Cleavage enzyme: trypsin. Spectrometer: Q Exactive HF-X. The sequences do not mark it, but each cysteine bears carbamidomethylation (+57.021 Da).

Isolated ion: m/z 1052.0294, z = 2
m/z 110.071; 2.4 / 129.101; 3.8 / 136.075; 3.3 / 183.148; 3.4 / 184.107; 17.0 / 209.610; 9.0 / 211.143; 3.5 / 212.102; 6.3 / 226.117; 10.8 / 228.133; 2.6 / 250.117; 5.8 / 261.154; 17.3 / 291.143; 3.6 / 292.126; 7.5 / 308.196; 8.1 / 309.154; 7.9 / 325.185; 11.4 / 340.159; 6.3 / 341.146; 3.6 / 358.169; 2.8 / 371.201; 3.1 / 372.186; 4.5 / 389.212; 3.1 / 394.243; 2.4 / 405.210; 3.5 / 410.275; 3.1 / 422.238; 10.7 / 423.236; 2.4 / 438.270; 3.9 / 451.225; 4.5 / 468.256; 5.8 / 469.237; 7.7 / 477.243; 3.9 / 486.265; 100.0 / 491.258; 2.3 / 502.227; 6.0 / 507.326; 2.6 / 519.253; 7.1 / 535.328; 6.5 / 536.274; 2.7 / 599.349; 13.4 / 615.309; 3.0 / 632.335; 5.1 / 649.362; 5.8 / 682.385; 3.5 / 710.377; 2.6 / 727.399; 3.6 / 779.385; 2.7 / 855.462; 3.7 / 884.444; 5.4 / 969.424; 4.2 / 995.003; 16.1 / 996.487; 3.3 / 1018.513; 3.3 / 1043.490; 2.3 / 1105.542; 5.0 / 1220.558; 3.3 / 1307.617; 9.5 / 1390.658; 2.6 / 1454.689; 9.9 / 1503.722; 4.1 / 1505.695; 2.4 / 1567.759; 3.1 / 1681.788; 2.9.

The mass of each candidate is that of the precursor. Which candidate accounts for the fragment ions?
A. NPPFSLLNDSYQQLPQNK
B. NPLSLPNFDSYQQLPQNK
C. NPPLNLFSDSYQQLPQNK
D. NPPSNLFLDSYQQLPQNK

C (NPPLNLFSDSYQQLPQNK). Matched b and y ion counts: 11 for A, 11 for B, 18 for C and 11 for D.

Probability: 0.99
Interpreted peaks:
261.154 → y2 +NK
389.212 → y3 +Q
486.265 → y4 +P
599.349 → y5 +L
727.399 → y6 +Q
855.462 → y7 +Q
1018.513 → y8 +Y
1105.542 → y9 +S
1307.617 → y11 +SD
1454.689 → y12 +F
1567.759 → y13 +L
1681.788 → y14 +N
995.003 → y17 2+ +PPL
212.102 → b2 +NP
309.154 → b3 +P
422.238 → b4 +L
536.274 → b5 +N
649.362 → b6 +L
129.101 → y1-H2O
371.201 → y3-H2O
372.186 → y3-NH3
468.256 → y4-H2O
469.237 → y4-NH3
710.377 → y6-NH3
291.143 → b3-H2O
292.126 → b3-NH3
405.210 → b4-NH3
519.253 → b5-NH3
632.335 → b6-NH3
184.107 → a2
394.243 → a4
183.148 → internal-PL-CO
211.143 → internal-PL
226.117 → internal-PQ
228.133 → internal-LN
308.196 → internal-PPL
325.185 → internal-PLN
340.159 → internal-PQN
438.270 → internal-PLNL
682.385 → internal-PPLNLF
136.075 → Imm-Y